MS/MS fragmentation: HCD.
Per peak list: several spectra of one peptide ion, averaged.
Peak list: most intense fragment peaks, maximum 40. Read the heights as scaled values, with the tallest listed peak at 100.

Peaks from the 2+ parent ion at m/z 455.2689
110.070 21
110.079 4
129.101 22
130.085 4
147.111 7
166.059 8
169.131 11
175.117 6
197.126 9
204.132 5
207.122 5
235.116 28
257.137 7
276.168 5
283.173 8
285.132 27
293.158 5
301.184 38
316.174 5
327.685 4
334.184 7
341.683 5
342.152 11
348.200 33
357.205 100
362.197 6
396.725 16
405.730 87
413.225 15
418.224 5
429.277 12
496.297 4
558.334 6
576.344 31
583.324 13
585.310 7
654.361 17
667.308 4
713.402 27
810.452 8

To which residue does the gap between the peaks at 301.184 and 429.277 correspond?
Measured gap 128.093 versus residue mass 128.095: a match to lysine (K).

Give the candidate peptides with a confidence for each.
VPHFKPGK
Posterior probability: 99%
Close rivals: none found

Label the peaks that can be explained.
110.070 imm(H); 129.101 y(1)-H2O; 130.085 y(1)-NH3; 147.111 y(1); 169.131 a(2); 197.126 b(2); 204.132 y(2); 207.122 int(PH-CO); 235.116 int(PH); 257.137 int(HF-CO); 276.168 int(FK); 283.173 y(3)-H2O; 285.132 int(HF); 301.184 y(3); 316.174 b(3)-H2O; 334.184 b(3); 357.205 y(6)++; 405.730 y(7)++; 413.225 int(HFK); 429.277 y(4); 576.344 y(5); 713.402 y(6); 810.452 y(7)

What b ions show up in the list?
b2 and b3.